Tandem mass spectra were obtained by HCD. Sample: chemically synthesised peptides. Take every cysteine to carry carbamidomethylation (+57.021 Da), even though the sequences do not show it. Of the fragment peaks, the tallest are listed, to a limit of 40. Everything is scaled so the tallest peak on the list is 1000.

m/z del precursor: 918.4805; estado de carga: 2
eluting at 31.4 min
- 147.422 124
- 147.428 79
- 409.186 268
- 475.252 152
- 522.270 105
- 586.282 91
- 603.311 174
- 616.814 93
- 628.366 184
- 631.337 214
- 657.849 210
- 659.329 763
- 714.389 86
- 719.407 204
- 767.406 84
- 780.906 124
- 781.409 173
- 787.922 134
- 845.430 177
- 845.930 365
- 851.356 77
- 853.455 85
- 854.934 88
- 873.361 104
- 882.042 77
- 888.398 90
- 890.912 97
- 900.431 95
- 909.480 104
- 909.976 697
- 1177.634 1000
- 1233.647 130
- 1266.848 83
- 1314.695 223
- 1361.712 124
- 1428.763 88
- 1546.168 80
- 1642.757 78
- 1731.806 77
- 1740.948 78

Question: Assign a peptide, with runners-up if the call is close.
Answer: NFFLHPVQHIQAQEK (secure, 99%)

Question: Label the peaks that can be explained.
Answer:
b3 409.19
y4 475.25
b4 522.27
y5-NH3 586.28
y5 603.31
a5 631.34
y11(2+) 657.85
b5 659.33
y12(2+) 714.39
b13(2+) 780.91
b13(2+) 13C 781.41
y13(2+) 787.92
b14(2+) 845.43
y7 853.46
precursor-H2O(2+) 909.48
precursor-NH3(2+) 909.98
y10 1177.63
b10 1233.65
y11 1314.70
b11 1361.71

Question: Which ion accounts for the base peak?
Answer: The peak at m/z 1177.634 comes from y10, that is, the last 10 residues (PVQHIQAQEK), charge 1+.

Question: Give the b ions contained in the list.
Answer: b3, b4, b5, b10, b11, b13 and b14.

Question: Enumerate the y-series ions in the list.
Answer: y4, y5, y7, y10, y11, y12 and y13.

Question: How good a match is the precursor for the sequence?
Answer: The m/z should be 918.4812 in theory, so the error is -0.8 ppm.